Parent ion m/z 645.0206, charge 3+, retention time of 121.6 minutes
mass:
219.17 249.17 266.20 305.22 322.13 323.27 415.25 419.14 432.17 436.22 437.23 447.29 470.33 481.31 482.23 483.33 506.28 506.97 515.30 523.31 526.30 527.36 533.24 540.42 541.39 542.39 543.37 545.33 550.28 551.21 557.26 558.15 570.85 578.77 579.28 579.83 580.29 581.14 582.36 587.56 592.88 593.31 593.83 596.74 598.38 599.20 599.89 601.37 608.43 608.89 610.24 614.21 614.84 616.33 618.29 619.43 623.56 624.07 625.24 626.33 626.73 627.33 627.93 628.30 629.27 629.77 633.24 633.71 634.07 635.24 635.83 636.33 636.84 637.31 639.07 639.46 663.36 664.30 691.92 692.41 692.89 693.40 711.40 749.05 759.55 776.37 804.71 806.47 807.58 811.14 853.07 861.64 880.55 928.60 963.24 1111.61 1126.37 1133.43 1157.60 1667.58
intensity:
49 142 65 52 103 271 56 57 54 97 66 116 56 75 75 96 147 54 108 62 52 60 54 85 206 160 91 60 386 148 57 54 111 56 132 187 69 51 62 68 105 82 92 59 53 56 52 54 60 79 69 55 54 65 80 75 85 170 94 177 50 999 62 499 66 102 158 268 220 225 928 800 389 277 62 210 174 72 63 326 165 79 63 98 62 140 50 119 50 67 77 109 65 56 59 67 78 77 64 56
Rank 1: (itraq8)-AAPGVDLTQLLNNM(ox)R 0.90
PTMs: an iTRAQ 8-plex tag on the N-terminus and oxidation on M14
Backbone bonds with an ion: 9 of 14
From protein: Keratin, type I cytoskeletal 10 (KRT10, P13645)
Organism: Homo sapiens
Precursor neutral mass: 1932.040 Da
Specificity: one end was not made by the enzyme
Ions assigned:
m/z 627.33: b10-H2O 2+
m/z 635.83: b10 2+
m/z 550.28: y4
m/z 692.41: b11 2+
m/z 639.46: parent-H2O 3+
m/z 663.36: y5
m/z 551.21: y4 iso1
m/z 506.28: b8-H2O 2+
m/z 776.37: y6
m/z 579.28: b9 2+
m/z 806.47: b13 2+
m/z 447.29: b2
m/z 515.30: b8 2+
m/z 322.13: y2
m/z 436.22: y3
m/z 664.30: y5 iso1
m/z 1157.60: b9
m/z 928.60: b7
m/z 533.24: y4-NH3
m/z 601.37: b4
m/z 305.22: y2-NH3
m/z 526.30: b3-H2O

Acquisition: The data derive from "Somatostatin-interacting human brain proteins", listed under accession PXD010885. Organism(s): Homo sapiens. Proteins were digested with trypsin. Fragmentation was carried out by CID, with Orbitrap Fusion ETD as the instrument. MS2 resolution: low (0.5 m/z tolerance).